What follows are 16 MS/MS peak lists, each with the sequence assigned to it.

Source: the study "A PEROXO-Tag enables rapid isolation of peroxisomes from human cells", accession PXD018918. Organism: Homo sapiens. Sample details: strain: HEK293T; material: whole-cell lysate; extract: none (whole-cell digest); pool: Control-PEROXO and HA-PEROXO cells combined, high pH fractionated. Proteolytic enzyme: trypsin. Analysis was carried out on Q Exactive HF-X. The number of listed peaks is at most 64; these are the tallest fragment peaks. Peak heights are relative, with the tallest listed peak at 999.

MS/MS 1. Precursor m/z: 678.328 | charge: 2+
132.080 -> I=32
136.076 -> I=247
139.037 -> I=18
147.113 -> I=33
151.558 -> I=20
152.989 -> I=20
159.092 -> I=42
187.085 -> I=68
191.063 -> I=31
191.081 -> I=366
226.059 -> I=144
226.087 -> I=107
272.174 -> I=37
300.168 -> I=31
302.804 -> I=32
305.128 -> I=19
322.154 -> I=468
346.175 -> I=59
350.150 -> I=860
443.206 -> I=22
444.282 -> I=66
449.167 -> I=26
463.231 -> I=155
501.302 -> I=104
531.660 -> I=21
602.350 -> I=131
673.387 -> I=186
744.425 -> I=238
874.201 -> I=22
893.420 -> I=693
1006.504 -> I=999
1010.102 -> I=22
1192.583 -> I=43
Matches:
- YWLC[Methylthio]AATGPSIK [0.99]
Bond coverage: 9 of 11
Organism: Homo sapiens
Explained peaks:
132.080 -> I=32 [?]
136.076 -> I=247 [imm(Y)]
139.037 -> I=18 [?]
147.113 -> I=33 [y1]
151.558 -> I=20 [?]
152.989 -> I=20 [?]
159.092 -> I=42 [imm(W)]
187.085 -> I=68 [?]
191.063 -> I=31 [?]
191.081 -> I=366 [?]
226.059 -> I=144 [?]
226.087 -> I=107 [?]
272.174 -> I=37 [WL-CO internal]
300.168 -> I=31 [WL internal]
302.804 -> I=32 [?]
305.128 -> I=19 [?]
322.154 -> I=468 [a2]
346.175 -> I=59 [?]
350.150 -> I=860 [b2]
443.206 -> I=22 [?]
444.282 -> I=66 [y4]
449.167 -> I=26 [WLC[Methylthio] internal]
463.231 -> I=155 [b3]
501.302 -> I=104 [y5]
531.660 -> I=21 [?]
602.350 -> I=131 [y6]
673.387 -> I=186 [y7]
744.425 -> I=238 [y8]
874.201 -> I=22 [?]
893.420 -> I=693 [y9]
1006.504 -> I=999 [y10]
1010.102 -> I=22 [?]
1192.583 -> I=43 [y11]

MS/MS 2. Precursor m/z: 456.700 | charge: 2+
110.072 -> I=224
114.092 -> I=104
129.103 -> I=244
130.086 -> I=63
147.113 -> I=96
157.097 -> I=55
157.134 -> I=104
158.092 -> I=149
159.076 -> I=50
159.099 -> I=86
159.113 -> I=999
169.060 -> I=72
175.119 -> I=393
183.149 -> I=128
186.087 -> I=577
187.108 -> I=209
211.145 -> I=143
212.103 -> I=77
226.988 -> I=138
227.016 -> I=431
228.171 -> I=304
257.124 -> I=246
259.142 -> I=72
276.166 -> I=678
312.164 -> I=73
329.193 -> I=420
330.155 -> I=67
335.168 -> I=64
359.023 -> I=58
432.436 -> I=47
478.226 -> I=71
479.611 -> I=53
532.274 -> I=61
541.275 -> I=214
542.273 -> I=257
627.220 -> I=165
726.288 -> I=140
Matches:
- SVVC[Methylthio]SDTR [0.99]
Bond coverage: 5 of 7
Organism: Homo sapiens
Explained peaks:
110.072 -> I=224 [?]
114.092 -> I=104 [?]
129.103 -> I=244 [?]
130.086 -> I=63 [?]
147.113 -> I=96 [?]
157.097 -> I=55 [?]
157.134 -> I=104 [?]
158.092 -> I=149 [y1-NH3]
159.076 -> I=50 [?]
159.099 -> I=86 [?]
159.113 -> I=999 [a2]
169.060 -> I=72 [?]
175.119 -> I=393 [y1]
183.149 -> I=128 [?]
186.087 -> I=577 [?]
187.108 -> I=209 [b2]
211.145 -> I=143 [?]
212.103 -> I=77 [?]
226.988 -> I=138 [?]
227.016 -> I=431 [?]
228.171 -> I=304 [?]
257.124 -> I=246 [?]
259.142 -> I=72 [y2-NH3]
276.166 -> I=678 [y2]
312.164 -> I=73 [?]
329.193 -> I=420 [?]
330.155 -> I=67 [?]
335.168 -> I=64 [?]
359.023 -> I=58 [?]
432.436 -> I=47 [?]
478.226 -> I=71 [y4]
479.611 -> I=53 [?]
532.274 -> I=61 [?]
541.275 -> I=214 [?]
542.273 -> I=257 [?]
627.220 -> I=165 [y5]
726.288 -> I=140 [y6]

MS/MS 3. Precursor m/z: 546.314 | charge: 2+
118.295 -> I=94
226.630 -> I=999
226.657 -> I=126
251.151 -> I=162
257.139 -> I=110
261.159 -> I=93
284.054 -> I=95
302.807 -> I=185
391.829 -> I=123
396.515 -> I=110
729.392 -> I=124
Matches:
- IHPLQIENK [0.90]
Bond coverage: 2 of 8
Organism: Homo sapiens
Explained peaks:
118.295 -> I=94 [?]
226.630 -> I=999 [?]
226.657 -> I=126 [?]
251.151 -> I=162 [b2]
257.139 -> I=110 [?]
261.159 -> I=93 [y2]
284.054 -> I=95 [?]
302.807 -> I=185 [?]
391.829 -> I=123 [?]
396.515 -> I=110 [?]
729.392 -> I=124 [?]

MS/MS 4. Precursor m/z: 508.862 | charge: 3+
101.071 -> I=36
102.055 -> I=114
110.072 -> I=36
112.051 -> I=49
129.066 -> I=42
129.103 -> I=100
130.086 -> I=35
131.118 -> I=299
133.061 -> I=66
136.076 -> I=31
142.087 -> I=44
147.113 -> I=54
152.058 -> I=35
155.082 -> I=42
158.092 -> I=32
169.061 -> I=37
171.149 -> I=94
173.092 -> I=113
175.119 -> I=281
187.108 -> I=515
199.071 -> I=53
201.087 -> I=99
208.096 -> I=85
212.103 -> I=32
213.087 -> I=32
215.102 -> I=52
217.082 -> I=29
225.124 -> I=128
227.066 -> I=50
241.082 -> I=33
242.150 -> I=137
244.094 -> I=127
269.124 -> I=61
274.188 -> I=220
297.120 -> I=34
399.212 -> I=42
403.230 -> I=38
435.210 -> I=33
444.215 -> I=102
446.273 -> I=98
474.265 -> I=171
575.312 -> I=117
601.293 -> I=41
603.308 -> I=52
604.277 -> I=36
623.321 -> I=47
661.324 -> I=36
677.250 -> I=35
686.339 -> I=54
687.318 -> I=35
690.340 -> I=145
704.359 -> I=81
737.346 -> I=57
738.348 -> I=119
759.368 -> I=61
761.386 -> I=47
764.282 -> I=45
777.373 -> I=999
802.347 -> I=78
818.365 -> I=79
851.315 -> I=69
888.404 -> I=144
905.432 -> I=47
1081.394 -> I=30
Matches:
- AEDQTESSC[Methylthio]ESHR [0.90]
Bond coverage: 6 of 12
Organism: Homo sapiens
Explained peaks:
101.071 -> I=36 [imm(Q)]
102.055 -> I=114 [imm(E)]
110.072 -> I=36 [imm(H)]
112.051 -> I=49 [?]
129.066 -> I=42 [?]
129.103 -> I=100 [?]
130.086 -> I=35 [?]
131.118 -> I=299 [?]
133.061 -> I=66 [?]
136.076 -> I=31 [?]
142.087 -> I=44 [?]
147.113 -> I=54 [?]
152.058 -> I=35 [?]
155.082 -> I=42 [?]
158.092 -> I=32 [y1-NH3]
169.061 -> I=37 [?]
171.149 -> I=94 [?]
173.092 -> I=113 [a2]
175.119 -> I=281 [y1]
187.108 -> I=515 [?]
199.071 -> I=53 [?]
201.087 -> I=99 [b2]
208.096 -> I=85 [?]
212.103 -> I=32 [?]
213.087 -> I=32 [?]
215.102 -> I=52 [?]
217.082 -> I=29 [?]
225.124 -> I=128 [?]
227.066 -> I=50 [?]
241.082 -> I=33 [?]
242.150 -> I=137 [?]
244.094 -> I=127 [?]
269.124 -> I=61 [?]
274.188 -> I=220 [?]
297.120 -> I=34 [?]
399.212 -> I=42 [y3]
403.230 -> I=38 [?]
435.210 -> I=33 [?]
444.215 -> I=102 [?]
446.273 -> I=98 [?]
474.265 -> I=171 [?]
575.312 -> I=117 [?]
601.293 -> I=41 [?]
603.308 -> I=52 [?]
604.277 -> I=36 [?]
623.321 -> I=47 [?]
661.324 -> I=36 [?]
677.250 -> I=35 [y5]
686.339 -> I=54 [?]
687.318 -> I=35 [?]
690.340 -> I=145 [?]
704.359 -> I=81 [?]
737.346 -> I=57 [?]
738.348 -> I=119 [?]
759.368 -> I=61 [?]
761.386 -> I=47 [?]
764.282 -> I=45 [y6]
777.373 -> I=999 [?]
802.347 -> I=78 [?]
818.365 -> I=79 [?]
851.315 -> I=69 [y7]
888.404 -> I=144 [?]
905.432 -> I=47 [?]
1081.394 -> I=30 [?]

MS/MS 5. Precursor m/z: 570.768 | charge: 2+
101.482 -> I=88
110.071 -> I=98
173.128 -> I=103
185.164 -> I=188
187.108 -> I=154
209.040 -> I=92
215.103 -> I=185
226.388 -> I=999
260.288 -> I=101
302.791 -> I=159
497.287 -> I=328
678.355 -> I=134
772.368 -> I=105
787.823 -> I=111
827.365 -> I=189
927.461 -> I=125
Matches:
- VDVC[Methylthio]STETLK [0.90]
Bond coverage: 3 of 9
Organism: Homo sapiens
Explained peaks:
101.482 -> I=88 [?]
110.071 -> I=98 [?]
173.128 -> I=103 [?]
185.164 -> I=188 [?]
187.108 -> I=154 [a2]
209.040 -> I=92 [?]
215.103 -> I=185 [b2]
226.388 -> I=999 [?]
260.288 -> I=101 [?]
302.791 -> I=159 [?]
497.287 -> I=328 [?]
678.355 -> I=134 [y6]
772.368 -> I=105 [?]
787.823 -> I=111 [?]
827.365 -> I=189 [y7]
927.461 -> I=125 [?]

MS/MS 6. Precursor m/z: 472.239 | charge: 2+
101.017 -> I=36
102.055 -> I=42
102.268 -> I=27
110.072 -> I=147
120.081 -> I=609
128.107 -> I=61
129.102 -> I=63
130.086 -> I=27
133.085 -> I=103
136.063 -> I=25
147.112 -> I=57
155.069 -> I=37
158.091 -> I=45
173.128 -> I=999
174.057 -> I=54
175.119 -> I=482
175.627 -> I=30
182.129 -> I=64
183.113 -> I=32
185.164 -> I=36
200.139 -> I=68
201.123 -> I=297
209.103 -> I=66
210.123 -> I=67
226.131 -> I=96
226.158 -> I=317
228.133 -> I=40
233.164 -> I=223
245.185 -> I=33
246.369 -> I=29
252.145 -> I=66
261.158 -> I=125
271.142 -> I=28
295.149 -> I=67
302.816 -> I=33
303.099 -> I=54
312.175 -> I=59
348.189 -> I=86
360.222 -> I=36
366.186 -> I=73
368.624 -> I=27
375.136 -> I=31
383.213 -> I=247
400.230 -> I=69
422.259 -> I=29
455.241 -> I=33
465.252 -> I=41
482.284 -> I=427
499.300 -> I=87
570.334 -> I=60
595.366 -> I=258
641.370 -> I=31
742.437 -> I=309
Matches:
- [Acetyl]-MEAAVAPGR [0.90]
Bond coverage: 6 of 8
Organism: Homo sapiens
Explained peaks:
101.017 -> I=36 [?]
102.055 -> I=42 [imm(E)]
102.268 -> I=27 [?]
110.072 -> I=147 [?]
120.081 -> I=609 [?]
128.107 -> I=61 [?]
129.102 -> I=63 [?]
130.086 -> I=27 [?]
133.085 -> I=103 [?]
136.063 -> I=25 [?]
147.112 -> I=57 [?]
155.069 -> I=37 [?]
158.091 -> I=45 [y1-NH3]
173.128 -> I=999 [?]
174.057 -> I=54 [b1]
175.119 -> I=482 [y1]
175.627 -> I=30 [?]
182.129 -> I=64 [?]
183.113 -> I=32 [?]
185.164 -> I=36 [?]
200.139 -> I=68 [?]
201.123 -> I=297 [?]
209.103 -> I=66 [?]
210.123 -> I=67 [?]
226.131 -> I=96 [?]
226.158 -> I=317 [?]
228.133 -> I=40 [?]
233.164 -> I=223 [?]
245.185 -> I=33 [?]
246.369 -> I=29 [?]
252.145 -> I=66 [?]
261.158 -> I=125 [?]
271.142 -> I=28 [?]
295.149 -> I=67 [?]
302.816 -> I=33 [?]
303.099 -> I=54 [b2]
312.175 -> I=59 [?]
348.189 -> I=86 [?]
360.222 -> I=36 [?]
366.186 -> I=73 [?]
368.624 -> I=27 [?]
375.136 -> I=31 [?]
383.213 -> I=247 [?]
400.230 -> I=69 [y4]
422.259 -> I=29 [?]
455.241 -> I=33 [?]
465.252 -> I=41 [?]
482.284 -> I=427 [?]
499.300 -> I=87 [y5]
570.334 -> I=60 [y6]
595.366 -> I=258 [?]
641.370 -> I=31 [y7]
742.437 -> I=309 [?]

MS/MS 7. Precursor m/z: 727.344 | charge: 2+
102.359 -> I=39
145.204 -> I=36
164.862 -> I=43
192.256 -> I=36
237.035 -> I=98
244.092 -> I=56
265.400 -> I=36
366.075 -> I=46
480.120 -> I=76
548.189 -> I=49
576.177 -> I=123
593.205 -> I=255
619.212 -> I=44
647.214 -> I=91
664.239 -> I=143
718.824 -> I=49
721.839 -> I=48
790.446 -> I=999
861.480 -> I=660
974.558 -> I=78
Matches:
- SC[Methylthio]ENLAPFNTALK [0.90]
Bond coverage: 5 of 12
Organism: Homo sapiens
Explained peaks:
102.359 -> I=39 [?]
145.204 -> I=36 [?]
164.862 -> I=43 [?]
192.256 -> I=36 [?]
237.035 -> I=98 [b2]
244.092 -> I=56 [EN internal]
265.400 -> I=36 [?]
366.075 -> I=46 [b3]
480.120 -> I=76 [b4]
548.189 -> I=49 [?]
576.177 -> I=123 [b5-NH3]
593.205 -> I=255 [b5]
619.212 -> I=44 [?]
647.214 -> I=91 [b6-NH3]
664.239 -> I=143 [b6]
718.824 -> I=49 [prec-NH3^2+]
721.839 -> I=48 [?]
790.446 -> I=999 [y7]
861.480 -> I=660 [y8]
974.558 -> I=78 [y9]

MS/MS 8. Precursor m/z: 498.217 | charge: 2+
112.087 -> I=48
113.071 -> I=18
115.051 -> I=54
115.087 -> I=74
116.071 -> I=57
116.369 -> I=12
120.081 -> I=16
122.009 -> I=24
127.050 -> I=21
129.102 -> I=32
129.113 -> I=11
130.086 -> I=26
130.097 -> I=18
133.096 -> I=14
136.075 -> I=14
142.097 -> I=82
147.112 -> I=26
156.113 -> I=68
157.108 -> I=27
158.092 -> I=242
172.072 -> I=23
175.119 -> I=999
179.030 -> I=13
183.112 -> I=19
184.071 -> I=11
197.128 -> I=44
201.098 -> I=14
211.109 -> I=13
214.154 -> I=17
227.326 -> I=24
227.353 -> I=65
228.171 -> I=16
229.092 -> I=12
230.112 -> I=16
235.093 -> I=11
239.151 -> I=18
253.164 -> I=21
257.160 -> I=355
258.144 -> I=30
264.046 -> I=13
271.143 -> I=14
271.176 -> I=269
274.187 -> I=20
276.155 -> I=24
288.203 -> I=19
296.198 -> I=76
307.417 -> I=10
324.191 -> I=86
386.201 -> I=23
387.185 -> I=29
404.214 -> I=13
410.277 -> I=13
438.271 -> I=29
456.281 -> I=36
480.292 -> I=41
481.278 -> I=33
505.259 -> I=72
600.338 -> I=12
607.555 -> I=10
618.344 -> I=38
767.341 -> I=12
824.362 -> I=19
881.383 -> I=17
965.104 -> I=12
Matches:
- GGGGC[Methylthio]LTQEK [0.90]
Bond coverage: 8 of 9
Organism: Homo sapiens
Explained peaks:
112.087 -> I=48 [?]
113.071 -> I=18 [?]
115.051 -> I=54 [b2]
115.087 -> I=74 [?]
116.071 -> I=57 [?]
116.369 -> I=12 [?]
120.081 -> I=16 [?]
122.009 -> I=24 [?]
127.050 -> I=21 [?]
129.102 -> I=32 [y1-H2O]
129.113 -> I=11 [?]
130.086 -> I=26 [y1-NH3]
130.097 -> I=18 [?]
133.096 -> I=14 [?]
136.075 -> I=14 [?]
142.097 -> I=82 [?]
147.112 -> I=26 [y1]
156.113 -> I=68 [?]
157.108 -> I=27 [?]
158.092 -> I=242 [?]
172.072 -> I=23 [b3]
175.119 -> I=999 [?]
179.030 -> I=13 [?]
183.112 -> I=19 [?]
184.071 -> I=11 [?]
197.128 -> I=44 [?]
201.098 -> I=14 [a4]
211.109 -> I=13 [?]
214.154 -> I=17 [?]
227.326 -> I=24 [?]
227.353 -> I=65 [?]
228.171 -> I=16 [?]
229.092 -> I=12 [b4]
230.112 -> I=16 [?]
235.093 -> I=11 [?]
239.151 -> I=18 [?]
253.164 -> I=21 [?]
257.160 -> I=355 [?]
258.144 -> I=30 [y2-H2O]
264.046 -> I=13 [?]
271.143 -> I=14 [?]
271.176 -> I=269 [?]
274.187 -> I=20 [?]
276.155 -> I=24 [y2]
288.203 -> I=19 [?]
296.198 -> I=76 [?]
307.417 -> I=10 [?]
324.191 -> I=86 [?]
386.201 -> I=23 [y3-H2O]
387.185 -> I=29 [y3-NH3]
404.214 -> I=13 [y3]
410.277 -> I=13 [?]
438.271 -> I=29 [?]
456.281 -> I=36 [?]
480.292 -> I=41 [?]
481.278 -> I=33 [?]
505.259 -> I=72 [y4]
600.338 -> I=12 [y5-H2O]
607.555 -> I=10 [?]
618.344 -> I=38 [y5]
767.341 -> I=12 [y6]
824.362 -> I=19 [y7]
881.383 -> I=17 [y8]
965.104 -> I=12 [?]

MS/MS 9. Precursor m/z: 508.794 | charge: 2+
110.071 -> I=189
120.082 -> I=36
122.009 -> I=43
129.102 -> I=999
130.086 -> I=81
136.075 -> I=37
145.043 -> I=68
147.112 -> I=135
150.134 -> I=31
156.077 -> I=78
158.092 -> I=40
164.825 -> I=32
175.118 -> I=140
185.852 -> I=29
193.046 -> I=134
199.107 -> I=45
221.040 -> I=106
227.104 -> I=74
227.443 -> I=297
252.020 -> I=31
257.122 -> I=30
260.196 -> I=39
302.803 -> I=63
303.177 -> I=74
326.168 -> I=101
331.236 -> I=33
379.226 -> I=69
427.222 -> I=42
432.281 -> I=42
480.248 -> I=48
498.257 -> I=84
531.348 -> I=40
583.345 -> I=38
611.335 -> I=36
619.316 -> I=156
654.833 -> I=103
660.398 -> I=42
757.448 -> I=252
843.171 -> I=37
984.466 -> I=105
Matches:
- MKPEVTALK [0.99]
Bond coverage: 7 of 8
Organism: Homo sapiens
Explained peaks:
110.071 -> I=189 [?]
120.082 -> I=36 [?]
122.009 -> I=43 [?]
129.102 -> I=999 [y1-H2O]
130.086 -> I=81 [y1-NH3]
136.075 -> I=37 [?]
145.043 -> I=68 [?]
147.112 -> I=135 [y1]
150.134 -> I=31 [?]
156.077 -> I=78 [?]
158.092 -> I=40 [?]
164.825 -> I=32 [?]
175.118 -> I=140 [?]
185.852 -> I=29 [?]
193.046 -> I=134 [?]
199.107 -> I=45 [?]
221.040 -> I=106 [?]
227.104 -> I=74 [?]
227.443 -> I=297 [?]
252.020 -> I=31 [?]
257.122 -> I=30 [?]
260.196 -> I=39 [y2]
302.803 -> I=63 [?]
303.177 -> I=74 [?]
326.168 -> I=101 [?]
331.236 -> I=33 [y3]
379.226 -> I=69 [y7^2+]
427.222 -> I=42 [b8-NH3^2+]
432.281 -> I=42 [y4]
480.248 -> I=48 [?]
498.257 -> I=84 [?]
531.348 -> I=40 [y5]
583.345 -> I=38 [?]
611.335 -> I=36 [?]
619.316 -> I=156 [?]
654.833 -> I=103 [?]
660.398 -> I=42 [y6]
757.448 -> I=252 [y7]
843.171 -> I=37 [?]
984.466 -> I=105 [?]

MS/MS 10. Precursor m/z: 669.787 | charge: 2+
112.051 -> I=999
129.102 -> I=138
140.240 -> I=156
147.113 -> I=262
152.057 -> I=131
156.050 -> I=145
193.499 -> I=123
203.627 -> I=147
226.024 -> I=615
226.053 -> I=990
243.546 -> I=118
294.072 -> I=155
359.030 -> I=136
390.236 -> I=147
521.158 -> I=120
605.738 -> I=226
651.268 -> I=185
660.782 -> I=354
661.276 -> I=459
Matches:
- KPENSEC[Methylthio]DATAK [0.90]
Bond coverage: 3 of 11
Organism: Homo sapiens
Explained peaks:
112.051 -> I=999 [?]
129.102 -> I=138 [y1-H2O]
140.240 -> I=156 [?]
147.113 -> I=262 [y1]
152.057 -> I=131 [?]
156.050 -> I=145 [?]
193.499 -> I=123 [?]
203.627 -> I=147 [?]
226.024 -> I=615 [?]
226.053 -> I=990 [?]
243.546 -> I=118 [?]
294.072 -> I=155 [?]
359.030 -> I=136 [?]
390.236 -> I=147 [y4]
521.158 -> I=120 [?]
605.738 -> I=226 [y11^2+]
651.268 -> I=185 [?]
660.782 -> I=354 [prec-H2O^2+]
661.276 -> I=459 [prec-NH3^2+]

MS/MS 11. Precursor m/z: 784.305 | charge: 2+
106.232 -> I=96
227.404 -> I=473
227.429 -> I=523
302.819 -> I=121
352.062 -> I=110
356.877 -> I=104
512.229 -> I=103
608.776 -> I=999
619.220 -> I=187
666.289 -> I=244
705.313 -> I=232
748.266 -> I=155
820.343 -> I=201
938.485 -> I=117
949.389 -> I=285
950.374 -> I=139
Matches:
- SC[Methylthio]DPGLEDPC[Methylthio]GLNR [0.90]
Bond coverage: 5 of 13
Organism: Homo sapiens
Explained peaks:
106.232 -> I=96 [?]
227.404 -> I=473 [?]
227.429 -> I=523 [?]
302.819 -> I=121 [?]
352.062 -> I=110 [b3]
356.877 -> I=104 [?]
512.229 -> I=103 [?]
608.776 -> I=999 [y11^2+]
619.220 -> I=187 [b6]
666.289 -> I=244 [y12^2+]
705.313 -> I=232 [y6]
748.266 -> I=155 [b7]
820.343 -> I=201 [y7]
938.485 -> I=117 [?]
949.389 -> I=285 [y8]
950.374 -> I=139 [?]

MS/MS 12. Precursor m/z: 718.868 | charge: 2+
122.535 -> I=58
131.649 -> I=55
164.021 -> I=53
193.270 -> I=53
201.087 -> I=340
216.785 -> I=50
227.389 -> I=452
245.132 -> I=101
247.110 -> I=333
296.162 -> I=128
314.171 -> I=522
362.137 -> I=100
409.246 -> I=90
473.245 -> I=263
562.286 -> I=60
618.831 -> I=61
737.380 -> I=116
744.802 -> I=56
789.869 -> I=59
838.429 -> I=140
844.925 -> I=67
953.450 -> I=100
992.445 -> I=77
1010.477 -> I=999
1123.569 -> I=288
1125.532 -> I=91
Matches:
- EALLGDTGTGDFLK [0.90]
Bond coverage: 6 of 13
Organism: Homo sapiens
Explained peaks:
122.535 -> I=58 [?]
131.649 -> I=55 [?]
164.021 -> I=53 [?]
193.270 -> I=53 [?]
201.087 -> I=340 [b2]
216.785 -> I=50 [?]
227.389 -> I=452 [?]
245.132 -> I=101 [?]
247.110 -> I=333 [?]
296.162 -> I=128 [b3-H2O]
314.171 -> I=522 [b3]
362.137 -> I=100 [?]
409.246 -> I=90 [b4-H2O]
473.245 -> I=263 [?]
562.286 -> I=60 [y11^2+]
618.831 -> I=61 [y12^2+]
737.380 -> I=116 [y7]
744.802 -> I=56 [?]
789.869 -> I=59 [?]
838.429 -> I=140 [y8]
844.925 -> I=67 [?]
953.450 -> I=100 [y9]
992.445 -> I=77 [?]
1010.477 -> I=999 [y10]
1123.569 -> I=288 [y11]
1125.532 -> I=91 [?]

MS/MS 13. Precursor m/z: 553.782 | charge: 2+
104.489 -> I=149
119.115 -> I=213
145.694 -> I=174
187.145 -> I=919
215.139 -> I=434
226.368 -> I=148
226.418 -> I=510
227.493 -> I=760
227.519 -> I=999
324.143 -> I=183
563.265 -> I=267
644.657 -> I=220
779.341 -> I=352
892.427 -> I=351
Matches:
- TLISEPC[Methylthio]GIK [0.90]
Bond coverage: 3 of 9
Organism: Homo sapiens
Explained peaks:
104.489 -> I=149 [?]
119.115 -> I=213 [?]
145.694 -> I=174 [?]
187.145 -> I=919 [a2]
215.139 -> I=434 [b2]
226.368 -> I=148 [?]
226.418 -> I=510 [?]
227.493 -> I=760 [?]
227.519 -> I=999 [?]
324.143 -> I=183 [?]
563.265 -> I=267 [y5]
644.657 -> I=220 [?]
779.341 -> I=352 [y7]
892.427 -> I=351 [y8]

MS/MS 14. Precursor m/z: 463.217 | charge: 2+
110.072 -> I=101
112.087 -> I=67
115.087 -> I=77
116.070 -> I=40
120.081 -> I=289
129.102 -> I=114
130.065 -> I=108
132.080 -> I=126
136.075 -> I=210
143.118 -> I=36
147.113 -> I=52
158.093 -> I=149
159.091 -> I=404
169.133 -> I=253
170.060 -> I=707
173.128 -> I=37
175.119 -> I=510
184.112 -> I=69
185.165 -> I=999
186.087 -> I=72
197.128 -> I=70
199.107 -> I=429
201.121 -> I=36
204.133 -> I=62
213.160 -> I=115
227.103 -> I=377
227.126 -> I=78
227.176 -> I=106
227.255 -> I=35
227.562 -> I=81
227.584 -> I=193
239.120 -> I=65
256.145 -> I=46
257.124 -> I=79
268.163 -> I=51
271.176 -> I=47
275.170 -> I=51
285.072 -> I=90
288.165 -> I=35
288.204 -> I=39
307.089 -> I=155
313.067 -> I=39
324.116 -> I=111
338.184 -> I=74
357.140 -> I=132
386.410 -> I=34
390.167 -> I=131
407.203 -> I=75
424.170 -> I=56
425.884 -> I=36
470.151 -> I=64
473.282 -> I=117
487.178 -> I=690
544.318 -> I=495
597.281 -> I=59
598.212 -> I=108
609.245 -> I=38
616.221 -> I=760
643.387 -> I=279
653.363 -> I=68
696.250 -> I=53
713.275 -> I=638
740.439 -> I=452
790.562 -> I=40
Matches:
- VIPEYC[Methylthio]R [0.99]
Bond coverage: 5 of 6
Organism: Homo sapiens
Explained peaks:
110.072 -> I=101 [?]
112.087 -> I=67 [imm(R-NH3)]
115.087 -> I=77 [?]
116.070 -> I=40 [?]
120.081 -> I=289 [?]
129.102 -> I=114 [?]
130.065 -> I=108 [?]
132.080 -> I=126 [?]
136.075 -> I=210 [imm(Y)]
143.118 -> I=36 [?]
147.113 -> I=52 [?]
158.093 -> I=149 [y1-NH3]
159.091 -> I=404 [?]
169.133 -> I=253 [?]
170.060 -> I=707 [?]
173.128 -> I=37 [?]
175.119 -> I=510 [y1]
184.112 -> I=69 [?]
185.165 -> I=999 [a2]
186.087 -> I=72 [?]
197.128 -> I=70 [?]
199.107 -> I=429 [PE-CO internal]
201.121 -> I=36 [?]
204.133 -> I=62 [?]
213.160 -> I=115 [b2]
227.103 -> I=377 [PE internal]
227.126 -> I=78 [?]
227.176 -> I=106 [?]
227.255 -> I=35 [?]
227.562 -> I=81 [?]
227.584 -> I=193 [?]
239.120 -> I=65 [?]
256.145 -> I=46 [?]
257.124 -> I=79 [?]
268.163 -> I=51 [?]
271.176 -> I=47 [?]
275.170 -> I=51 [?]
285.072 -> I=90 [YC[Methylthio]-CO internal]
288.165 -> I=35 [?]
288.204 -> I=39 [?]
307.089 -> I=155 [y2-NH3]
313.067 -> I=39 [YC[Methylthio] internal]
324.116 -> I=111 [y2]
338.184 -> I=74 [?]
357.140 -> I=132 [y5^2+]
386.410 -> I=34 [?]
390.167 -> I=131 [PEY internal]
407.203 -> I=75 [?]
424.170 -> I=56 [?]
425.884 -> I=36 [?]
470.151 -> I=64 [y3-NH3]
473.282 -> I=117 [?]
487.178 -> I=690 [y3]
544.318 -> I=495 [?]
597.281 -> I=59 [?]
598.212 -> I=108 [y4-H2O]
609.245 -> I=38 [?]
616.221 -> I=760 [y4]
643.387 -> I=279 [?]
653.363 -> I=68 [?]
696.250 -> I=53 [y5-NH3]
713.275 -> I=638 [y5]
740.439 -> I=452 [?]
790.562 -> I=40 [?]

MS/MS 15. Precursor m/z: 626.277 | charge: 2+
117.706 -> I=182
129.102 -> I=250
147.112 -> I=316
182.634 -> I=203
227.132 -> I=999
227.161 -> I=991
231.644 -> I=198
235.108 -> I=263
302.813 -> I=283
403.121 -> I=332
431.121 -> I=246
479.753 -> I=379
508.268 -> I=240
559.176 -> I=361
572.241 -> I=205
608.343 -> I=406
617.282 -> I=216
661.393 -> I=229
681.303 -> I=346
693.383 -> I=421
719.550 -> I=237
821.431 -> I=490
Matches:
- SC[Methylthio]GHQTSASSLK [0.90]
Bond coverage: 5 of 11
Organism: Homo sapiens
Explained peaks:
117.706 -> I=182 [?]
129.102 -> I=250 [y1-H2O]
147.112 -> I=316 [y1]
182.634 -> I=203 [?]
227.132 -> I=999 [?]
227.161 -> I=991 [?]
231.644 -> I=198 [?]
235.108 -> I=263 [?]
302.813 -> I=283 [?]
403.121 -> I=332 [a4]
431.121 -> I=246 [b4]
479.753 -> I=379 [y9^2+]
508.268 -> I=240 [y10^2+]
559.176 -> I=361 [b5]
572.241 -> I=205 [?]
608.343 -> I=406 [?]
617.282 -> I=216 [prec-H2O^2+]
661.393 -> I=229 [?]
681.303 -> I=346 [?]
693.383 -> I=421 [y7]
719.550 -> I=237 [?]
821.431 -> I=490 [y8]

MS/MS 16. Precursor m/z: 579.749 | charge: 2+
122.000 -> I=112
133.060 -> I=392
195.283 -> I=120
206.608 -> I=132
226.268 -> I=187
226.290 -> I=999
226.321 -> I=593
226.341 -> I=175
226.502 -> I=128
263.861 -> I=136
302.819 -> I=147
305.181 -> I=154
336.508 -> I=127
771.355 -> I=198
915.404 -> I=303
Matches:
- DQGSGFC[Methylthio]ITGK [0.90]
Bond coverage: 3 of 10
Organism: Homo sapiens
Explained peaks:
122.000 -> I=112 [?]
133.060 -> I=392 [?]
195.283 -> I=120 [?]
206.608 -> I=132 [?]
226.268 -> I=187 [?]
226.290 -> I=999 [?]
226.321 -> I=593 [?]
226.341 -> I=175 [?]
226.502 -> I=128 [?]
263.861 -> I=136 [?]
302.819 -> I=147 [?]
305.181 -> I=154 [y3]
336.508 -> I=127 [?]
771.355 -> I=198 [y7]
915.404 -> I=303 [y9]